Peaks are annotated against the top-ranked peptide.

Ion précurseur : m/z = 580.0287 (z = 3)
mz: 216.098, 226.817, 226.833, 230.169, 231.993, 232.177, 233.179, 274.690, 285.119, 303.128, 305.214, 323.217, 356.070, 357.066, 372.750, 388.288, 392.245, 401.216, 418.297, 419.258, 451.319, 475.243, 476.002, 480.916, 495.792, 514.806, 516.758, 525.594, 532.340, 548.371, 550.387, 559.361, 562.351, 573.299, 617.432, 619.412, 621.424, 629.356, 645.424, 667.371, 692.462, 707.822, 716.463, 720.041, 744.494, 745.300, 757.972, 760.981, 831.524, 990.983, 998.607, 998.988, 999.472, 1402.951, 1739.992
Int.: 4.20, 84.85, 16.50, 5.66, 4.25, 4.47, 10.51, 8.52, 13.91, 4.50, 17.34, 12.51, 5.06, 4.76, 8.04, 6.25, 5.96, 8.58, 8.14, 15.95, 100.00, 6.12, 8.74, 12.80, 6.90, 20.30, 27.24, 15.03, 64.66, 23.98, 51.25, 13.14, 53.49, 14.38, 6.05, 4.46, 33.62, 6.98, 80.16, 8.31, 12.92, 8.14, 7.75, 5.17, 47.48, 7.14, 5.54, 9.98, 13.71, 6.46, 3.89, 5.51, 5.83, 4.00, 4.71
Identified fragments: 451.319 y1 +K[TMTpro], 550.387 y2 +V, 621.424 y3 +A, 692.462 y4 +A, 419.258 b1 +[TMTpro]-N, 532.340 b2 +L, 645.424 b3 +I, 744.494 b4 +V, 831.524 b5 +S, 617.432 a3, 216.098 internal NT, 285.119 internal SNT-H2O, 303.128 internal SNT, 305.214 tag ion
Rank 1: [TMTpro]-NLIVSNTAAVK[TMTpro] (very high)
Precursor error: -0.2 ppm
Bonds covered: 9 of 10
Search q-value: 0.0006
From protein: Probable amino-acid ABC transporter binding protein (Bd0728, Q6MPW1)
Neutral mass: 1737.064 Da
Order taken from the database: N6-T7

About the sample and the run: The sample comes from Bdellovibrio bacteriovorus HD100. Digestion enzyme: trypsin. The instrument was Orbitrap Fusion Lumos.